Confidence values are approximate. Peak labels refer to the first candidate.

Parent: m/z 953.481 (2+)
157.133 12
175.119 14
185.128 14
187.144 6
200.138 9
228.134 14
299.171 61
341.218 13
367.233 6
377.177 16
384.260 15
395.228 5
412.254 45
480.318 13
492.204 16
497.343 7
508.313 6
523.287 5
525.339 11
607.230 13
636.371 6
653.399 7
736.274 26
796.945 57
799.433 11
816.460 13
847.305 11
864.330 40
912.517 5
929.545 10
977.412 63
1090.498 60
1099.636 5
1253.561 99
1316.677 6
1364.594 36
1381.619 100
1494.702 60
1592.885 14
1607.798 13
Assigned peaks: 175.119 y(1) +R; 377.177 y(3) +SD; 492.204 y(4) +D; 607.230 y(5) +D; 736.274 y(6) +E; 864.330 y(7) +Q; 977.412 y(8) +L; 1090.498 y(9) +L; 1253.561 y(10) +Y; 1381.619 y(11) +Q; 1494.702 y(12) +L; 1607.798 y(13) +L; 185.128 b(2) +AL; 299.171 b(3) +N; 412.254 b(4) +L; 525.339 b(5) +L; 653.399 b(6) +Q; 816.460 b(7) +Y; 929.545 b(8) +L; 847.305 y(7)-NH3; 1364.594 y(11)-NH3; 395.228 b(4)-NH3; 508.313 b(5)-NH3; 636.371 b(6)-NH3; 799.433 b(7)-NH3; 912.517 b(8)-NH3; 157.133 a(2); 384.260 a(4); 497.343 a(5); 200.138 int(LN-CO); 228.134 int(LN); 341.218 int(LNL)
Candidate: ALNLLQYLLQEDDSDR
How sure: 0.99
Mods: none
Elemental formula: C82H132N22O30
Share of listed intensity explained: 88%
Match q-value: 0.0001
Neutral mass: 1904.947 Da
Residues the ladder does not order: A1-L2, S14-D15

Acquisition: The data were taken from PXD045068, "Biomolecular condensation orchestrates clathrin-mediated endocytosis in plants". This one is from Arabidopsis thaliana. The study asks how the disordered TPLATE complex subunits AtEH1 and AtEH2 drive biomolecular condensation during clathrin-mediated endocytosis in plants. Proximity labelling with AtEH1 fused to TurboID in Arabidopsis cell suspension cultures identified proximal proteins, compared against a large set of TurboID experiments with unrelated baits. Conditions of this sample: strain: PSB-D; material: cell suspension culture. Protease: trypsin. The peptides were measured on Q Exactive.